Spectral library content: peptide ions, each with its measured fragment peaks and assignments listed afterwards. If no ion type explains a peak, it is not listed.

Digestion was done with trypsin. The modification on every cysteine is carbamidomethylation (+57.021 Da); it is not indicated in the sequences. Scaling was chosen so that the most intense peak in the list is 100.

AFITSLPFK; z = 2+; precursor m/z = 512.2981
805.475:4 y7
692.393:20 y6
391.233:31 y3
245.128:8 int PF
219.113:15 b2
217.133:3 int PF-28
191.118:41 a2
147.113:10 y1
129.102:19 y1-18
120.081:79 imm F
86.096:100 imm L/I
84.081:14 imm K-17
74.060:4 imm T
Probability correct: 99%